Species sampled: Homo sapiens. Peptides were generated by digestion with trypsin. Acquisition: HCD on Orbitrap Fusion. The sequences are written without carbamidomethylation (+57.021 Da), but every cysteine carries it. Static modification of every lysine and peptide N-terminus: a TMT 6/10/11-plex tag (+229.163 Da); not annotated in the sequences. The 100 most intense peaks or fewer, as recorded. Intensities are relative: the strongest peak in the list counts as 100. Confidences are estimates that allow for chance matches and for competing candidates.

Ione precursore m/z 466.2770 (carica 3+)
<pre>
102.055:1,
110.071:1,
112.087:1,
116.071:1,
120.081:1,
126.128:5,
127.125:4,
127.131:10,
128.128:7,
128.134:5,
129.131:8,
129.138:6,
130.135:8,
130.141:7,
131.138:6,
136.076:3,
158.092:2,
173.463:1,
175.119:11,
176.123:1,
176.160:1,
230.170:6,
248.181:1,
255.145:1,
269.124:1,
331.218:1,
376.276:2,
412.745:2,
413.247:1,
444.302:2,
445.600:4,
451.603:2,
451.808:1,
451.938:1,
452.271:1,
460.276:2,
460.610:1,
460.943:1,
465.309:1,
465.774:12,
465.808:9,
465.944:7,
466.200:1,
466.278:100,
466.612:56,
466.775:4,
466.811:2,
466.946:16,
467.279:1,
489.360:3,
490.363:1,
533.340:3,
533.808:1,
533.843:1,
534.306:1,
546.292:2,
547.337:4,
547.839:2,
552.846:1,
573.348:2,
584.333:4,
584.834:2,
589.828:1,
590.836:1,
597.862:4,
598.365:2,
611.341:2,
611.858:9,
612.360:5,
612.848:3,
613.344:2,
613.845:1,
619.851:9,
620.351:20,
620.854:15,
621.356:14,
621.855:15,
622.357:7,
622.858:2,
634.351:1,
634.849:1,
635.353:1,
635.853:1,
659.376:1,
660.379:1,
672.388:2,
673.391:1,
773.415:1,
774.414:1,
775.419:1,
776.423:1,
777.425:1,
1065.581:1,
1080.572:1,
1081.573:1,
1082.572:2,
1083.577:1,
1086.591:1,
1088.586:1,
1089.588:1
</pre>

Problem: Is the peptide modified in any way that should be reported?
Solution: No, none to report.

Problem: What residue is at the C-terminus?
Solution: R, that is, arginine.

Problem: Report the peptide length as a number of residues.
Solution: It has 7 residues.

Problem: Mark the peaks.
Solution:
y1 +R	175.119
y4^2 +KYE	412.745
y6^2 +LE	533.808
b1 +T	331.218
b2 +L	444.302
b3 +E	573.348
b5^2 +KY	547.337
b6^2 +E	611.858
y1-NH3	158.092
p-H2O^3	460.276
p^3	466.278
imm(E)	102.055
imm(R-NH3)	112.087
imm(Y)	136.076
cleaved tag	230.170
reporter ion	126.128
reporter ion	127.125
reporter ion	127.131
reporter ion	128.128
reporter ion	128.134
reporter ion	129.131
reporter ion	129.138
reporter ion	130.135
reporter ion	130.141
reporter ion	131.138
y1 M+1	176.123
y4^2 M+1	413.247
p-H2O^3 M+1	460.610
p-H2O^3 M+2	460.943
p^3 M+1	466.612
p^3 M+2	466.946
p^3 M+3	467.279
y6^2 M+1	534.306
b5^2 M+1	547.839
b6^2 M+1	612.360

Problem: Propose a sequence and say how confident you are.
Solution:
  TLEKYER	90%